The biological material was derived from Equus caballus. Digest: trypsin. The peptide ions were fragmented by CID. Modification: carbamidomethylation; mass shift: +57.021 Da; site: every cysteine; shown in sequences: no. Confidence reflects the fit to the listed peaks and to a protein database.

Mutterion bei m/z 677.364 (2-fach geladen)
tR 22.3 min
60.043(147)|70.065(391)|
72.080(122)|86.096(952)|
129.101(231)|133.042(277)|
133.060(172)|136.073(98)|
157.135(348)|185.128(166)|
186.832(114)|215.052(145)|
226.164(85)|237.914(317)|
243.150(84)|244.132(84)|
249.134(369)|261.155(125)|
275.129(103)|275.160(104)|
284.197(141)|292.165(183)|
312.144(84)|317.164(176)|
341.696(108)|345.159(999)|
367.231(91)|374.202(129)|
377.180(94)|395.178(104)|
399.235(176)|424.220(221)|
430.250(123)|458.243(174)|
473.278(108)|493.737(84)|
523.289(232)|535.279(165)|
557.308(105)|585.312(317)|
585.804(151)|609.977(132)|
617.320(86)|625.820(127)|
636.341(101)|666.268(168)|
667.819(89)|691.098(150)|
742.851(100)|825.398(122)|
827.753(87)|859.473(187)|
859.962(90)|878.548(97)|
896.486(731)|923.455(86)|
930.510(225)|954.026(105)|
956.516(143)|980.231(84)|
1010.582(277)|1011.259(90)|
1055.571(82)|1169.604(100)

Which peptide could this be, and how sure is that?
IACLPYIVYKN
Match confidence: very high, 99%

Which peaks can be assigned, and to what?
70.065 -> immonium P, 72.080 -> immonium V, 86.096 -> immonium L/I, 133.042 -> immonium C(cam), 133.060 -> y1, 157.135 -> a2, 185.128 -> b2, 244.132 -> y2-NH3, 261.155 -> y2, 292.165 -> internal YK, 317.164 -> a3, 345.159 -> b3, 424.220 -> y3, 430.250 -> a4, 458.243 -> b4, 473.278 -> internal PYIV, 523.289 -> y4, 585.312 -> y9 2+, 636.341 -> internal PYIVY, 896.486 -> y7, 930.510 -> b8, 1169.604 -> y9

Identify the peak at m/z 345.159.
That's b3 at m/z 345.159, in other words the first 3 residues (IAC), charge 1+.

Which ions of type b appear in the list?
b2, b3, b4 and b8.

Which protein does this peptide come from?
Insulin like 6 (INSL6, A0A9L0TE83), residues 189 to 199.

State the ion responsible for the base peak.
The peak at m/z 345.159 is assigned to b3, which represents the first 3 residues (IAC), charge 1+.